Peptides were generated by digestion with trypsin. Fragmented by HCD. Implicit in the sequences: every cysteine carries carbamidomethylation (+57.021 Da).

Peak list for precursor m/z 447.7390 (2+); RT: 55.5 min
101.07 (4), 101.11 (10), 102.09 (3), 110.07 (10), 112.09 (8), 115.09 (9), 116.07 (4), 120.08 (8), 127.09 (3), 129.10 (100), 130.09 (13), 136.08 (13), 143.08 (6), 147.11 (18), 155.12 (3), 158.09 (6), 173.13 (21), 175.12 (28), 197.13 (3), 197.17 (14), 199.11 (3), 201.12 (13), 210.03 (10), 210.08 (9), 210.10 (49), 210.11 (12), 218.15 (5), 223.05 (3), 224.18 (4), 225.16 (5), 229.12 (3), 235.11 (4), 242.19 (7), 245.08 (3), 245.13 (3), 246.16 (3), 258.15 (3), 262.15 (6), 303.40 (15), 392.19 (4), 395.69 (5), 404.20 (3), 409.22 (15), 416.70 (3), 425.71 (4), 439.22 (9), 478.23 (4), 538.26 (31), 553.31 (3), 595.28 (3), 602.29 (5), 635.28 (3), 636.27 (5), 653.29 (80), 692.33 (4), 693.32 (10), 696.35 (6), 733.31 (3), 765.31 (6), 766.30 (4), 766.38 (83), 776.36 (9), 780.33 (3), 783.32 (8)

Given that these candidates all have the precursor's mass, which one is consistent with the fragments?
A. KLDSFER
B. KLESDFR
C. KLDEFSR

Candidate C, KLDEFSR. Count of matched b and y ions: 5 for A, 4 for B and 7 for C.

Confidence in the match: almost certain
Interpreted peaks:
- y6+, 766.38
- y5+, 653.29
- y4+, 538.26
- y1+, 175.12
- y3+, 409.22
- int LD-CO, 201.12
- a1+, 101.11
- p-NH3++, 439.22
- imm. F, 120.08
- imm. R-NH3, 112.09
- b2+, 242.19
- y1-NH3+, 158.09
- y2+, 262.15
- y5-NH3+, 636.27
- b2-NH3+, 225.16
- y3-NH3+, 392.19
- int FS, 235.11
- b2-H2O+, 224.18
- int LD, 229.12
- y5-H2O+, 635.28
- int DE, 245.08
- y2-NH3+, 245.13